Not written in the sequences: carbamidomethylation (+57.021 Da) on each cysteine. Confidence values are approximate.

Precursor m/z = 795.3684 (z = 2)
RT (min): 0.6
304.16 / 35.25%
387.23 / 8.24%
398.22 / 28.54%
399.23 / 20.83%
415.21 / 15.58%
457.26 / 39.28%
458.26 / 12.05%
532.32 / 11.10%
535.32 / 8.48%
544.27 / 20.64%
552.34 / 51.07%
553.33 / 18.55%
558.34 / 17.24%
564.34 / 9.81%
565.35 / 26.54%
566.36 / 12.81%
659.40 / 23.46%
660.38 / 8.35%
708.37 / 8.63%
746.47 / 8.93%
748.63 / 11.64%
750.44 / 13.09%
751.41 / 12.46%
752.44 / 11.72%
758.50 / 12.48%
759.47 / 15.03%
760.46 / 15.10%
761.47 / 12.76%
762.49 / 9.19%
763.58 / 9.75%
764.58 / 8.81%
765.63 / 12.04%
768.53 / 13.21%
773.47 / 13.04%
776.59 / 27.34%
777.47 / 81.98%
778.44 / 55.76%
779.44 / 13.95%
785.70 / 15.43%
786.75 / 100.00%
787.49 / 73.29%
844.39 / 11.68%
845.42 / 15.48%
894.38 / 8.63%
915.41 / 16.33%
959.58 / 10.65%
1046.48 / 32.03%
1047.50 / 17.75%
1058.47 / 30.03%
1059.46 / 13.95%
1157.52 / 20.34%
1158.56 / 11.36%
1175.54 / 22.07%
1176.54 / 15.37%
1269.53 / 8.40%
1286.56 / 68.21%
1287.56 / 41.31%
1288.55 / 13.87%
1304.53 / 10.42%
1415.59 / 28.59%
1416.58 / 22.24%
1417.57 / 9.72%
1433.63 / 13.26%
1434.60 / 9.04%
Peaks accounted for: p-H2O 2+ 786.75 | b12 1286.56 | b12 isotope 1287.56 | y2 304.16 | y10 1046.48 | b10 1058.47 | b13 1415.59 | b3-NH3 398.22 | y11 1175.54 | b4 544.27 | b11 1157.52 | y10 isotope 1047.50 | b9 915.41 | b3 415.21 | y11 isotope 1176.54 | b10 isotope 1059.46 | y13 1433.63 | b7 773.47 | b8 844.39 | y4 532.32 | y9 959.58 | y12 1304.53 | y13 isotope 1434.60 | y6 746.47 | b13 2+ or y13-H2O 2+ 708.37 | b12-NH3 1269.53 | a3 387.23
Candidate peptides:
#1 REEESAAAAE(me)VEER, probability 90%
Modified residues: methylation on E10
Precursor mass error: -6.7 ppm
Explained intensity: 45%
Measured neutral mass: 1588.722 Da
Order not fixed by the main ion series: none

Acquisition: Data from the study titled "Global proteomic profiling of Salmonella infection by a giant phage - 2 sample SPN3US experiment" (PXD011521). Peptides were produced with trypsin as the protease. Measurements were performed with LTQ Orbitrap Velos as the instrument. Fragment masses are of low resolution, good to about 0.5 m/z.